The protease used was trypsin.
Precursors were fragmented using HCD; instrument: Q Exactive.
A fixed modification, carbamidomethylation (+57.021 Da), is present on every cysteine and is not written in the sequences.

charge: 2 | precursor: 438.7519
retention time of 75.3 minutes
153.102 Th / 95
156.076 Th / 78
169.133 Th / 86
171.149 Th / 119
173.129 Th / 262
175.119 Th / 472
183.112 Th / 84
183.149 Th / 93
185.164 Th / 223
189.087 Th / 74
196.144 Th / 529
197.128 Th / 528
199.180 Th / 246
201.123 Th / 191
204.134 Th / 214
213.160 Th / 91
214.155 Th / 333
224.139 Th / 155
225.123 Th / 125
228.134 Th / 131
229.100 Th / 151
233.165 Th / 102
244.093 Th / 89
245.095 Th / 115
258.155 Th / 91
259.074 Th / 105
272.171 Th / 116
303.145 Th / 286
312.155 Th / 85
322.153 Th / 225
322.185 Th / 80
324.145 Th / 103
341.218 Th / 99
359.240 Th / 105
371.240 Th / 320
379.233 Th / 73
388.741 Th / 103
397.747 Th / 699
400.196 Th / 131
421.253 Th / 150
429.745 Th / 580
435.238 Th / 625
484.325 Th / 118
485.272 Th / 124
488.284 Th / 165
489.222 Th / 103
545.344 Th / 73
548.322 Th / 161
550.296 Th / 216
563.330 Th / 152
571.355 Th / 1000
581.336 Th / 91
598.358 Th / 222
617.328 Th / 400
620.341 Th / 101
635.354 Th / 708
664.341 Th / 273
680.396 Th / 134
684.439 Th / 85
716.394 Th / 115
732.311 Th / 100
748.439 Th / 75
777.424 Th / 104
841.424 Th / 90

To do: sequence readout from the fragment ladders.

The precursor's neutral mass is 875.489 Da, given m/z 438.7519 and charge 2+.

In the y series, reading runs from the C-terminus and begins at water plus a proton (19.018):
y1 175.119: +156.101 = R
y2 322.153: +147.034 = M(+15.99)
y3 435.238: +113.085 = L/I
y4 548.322: +113.084 = L/I
y5 635.354: +87.032 = S
y6 748.439: +113.085 = L/I
From the last y ion to the intact peptide (MH+): 128.06 = Q

The peptide comes out as QLSLLM(ox)R, calculated mass 875.490 Da. These steps cannot tell L from I.

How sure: 0.99
Ions assigned:
y1: 175.12
a2: 214.16
b2-H2O: 224.14
b2-NH3: 225.12
y2-CH4SO: 258.16
b3-NH3: 312.16
y2: 322.15
y3-CH4SO: 371.24
precursor-H2O++: 429.75
y3: 435.24
y4-CH4SO: 484.33
y4: 548.32
y5-CH4SO: 571.36
y5: 635.35
y6-CH4SO: 684.44
y6: 748.44